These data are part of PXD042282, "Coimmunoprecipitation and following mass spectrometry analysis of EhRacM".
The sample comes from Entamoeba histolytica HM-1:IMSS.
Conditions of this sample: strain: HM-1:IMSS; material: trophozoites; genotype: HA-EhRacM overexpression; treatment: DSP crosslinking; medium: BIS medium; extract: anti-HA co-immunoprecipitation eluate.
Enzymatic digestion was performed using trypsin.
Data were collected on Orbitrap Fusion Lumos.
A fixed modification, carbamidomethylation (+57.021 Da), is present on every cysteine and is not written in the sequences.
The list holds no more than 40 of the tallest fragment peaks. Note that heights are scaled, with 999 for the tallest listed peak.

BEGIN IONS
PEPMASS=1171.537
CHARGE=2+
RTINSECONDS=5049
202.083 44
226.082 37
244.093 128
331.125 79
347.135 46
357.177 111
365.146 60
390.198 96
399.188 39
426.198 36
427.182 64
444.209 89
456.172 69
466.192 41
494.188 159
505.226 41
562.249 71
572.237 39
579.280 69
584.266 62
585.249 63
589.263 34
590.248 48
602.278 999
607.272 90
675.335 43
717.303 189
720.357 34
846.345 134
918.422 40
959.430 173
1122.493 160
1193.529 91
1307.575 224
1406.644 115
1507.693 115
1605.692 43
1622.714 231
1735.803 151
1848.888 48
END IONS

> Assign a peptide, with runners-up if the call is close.
YSNELLDTVNAYLEDPDNEK
Estimated probability: 0.99
Could also be: n/a

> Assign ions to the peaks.
y3 +NEK: 390.20
y4 +D: 505.23
y5 +P: 602.28
y6 +D: 717.30
y7 +E: 846.35
y8 +L: 959.43
y9 +Y: 1122.49
y10 +A: 1193.53
y11 +N: 1307.58
y12 +V: 1406.64
y13 +T: 1507.69
y14 +D: 1622.71
y15 +L: 1735.80
y16 +L: 1848.89
b3 +YSN: 365.15
b4 +E: 494.19
b5 +L: 607.27
b6 +L: 720.36
y5-H2O: 584.27
y5-NH3: 585.25
y14-NH3: 1605.69
b3-H2O: 347.14
b5-H2O: 589.26
b5-NH3: 590.25
b8-H2O: 918.42
a4: 466.19
a5: 579.28
internal-SN: 202.08
internal-NE-H2O: 226.08
internal-NE: 244.09
internal-SNE: 331.13
internal-NEL: 357.18
internal-SNEL: 444.21
internal-PDNE: 456.17

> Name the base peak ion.
m/z 602.278, ion y5, the last 5 residues (PDNEK), charge 1+.